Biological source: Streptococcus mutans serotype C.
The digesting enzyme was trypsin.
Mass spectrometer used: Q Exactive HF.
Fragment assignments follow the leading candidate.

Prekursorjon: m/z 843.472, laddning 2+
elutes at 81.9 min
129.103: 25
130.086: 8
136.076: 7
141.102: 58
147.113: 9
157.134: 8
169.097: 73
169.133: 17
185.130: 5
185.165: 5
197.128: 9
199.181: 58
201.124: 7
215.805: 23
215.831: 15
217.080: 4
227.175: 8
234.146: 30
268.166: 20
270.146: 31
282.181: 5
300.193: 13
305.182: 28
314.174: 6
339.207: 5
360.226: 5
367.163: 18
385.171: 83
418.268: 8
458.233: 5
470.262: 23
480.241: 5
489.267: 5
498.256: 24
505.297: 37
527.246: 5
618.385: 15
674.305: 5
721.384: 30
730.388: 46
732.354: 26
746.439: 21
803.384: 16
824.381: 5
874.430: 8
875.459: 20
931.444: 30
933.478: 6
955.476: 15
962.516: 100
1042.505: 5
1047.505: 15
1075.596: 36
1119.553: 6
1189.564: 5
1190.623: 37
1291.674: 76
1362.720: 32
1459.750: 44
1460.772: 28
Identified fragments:
962.516: y9
385.171: internal PATD
1291.674: y12
169.097: internal PA
199.181: a2
141.102: internal PA-CO
730.388: y14++
1459.750: y14
505.297: y5
1190.623: y11
1075.596: y10
1362.720: y13
270.146: internal PAT
721.384: y14-H2O++
234.146: y2
305.182: y3
129.103: y1-H2O
498.256: internal PATDI
746.439: y7
618.385: y6
147.113: y1
227.175: b2
418.268: y4
157.134: internal LA-CO
130.086: y1-NH3
201.124: internal IS
282.181: internal IPA
185.130: internal LA
217.080: internal TD
Peptide: LIPATDISEQISLASK (prob. 0.99)
Mods: none; Chemical formula: C74H128N18O26; Cleavages seen: 13 of 15; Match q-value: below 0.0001; Residues whose order the peaks leave open: S8-E9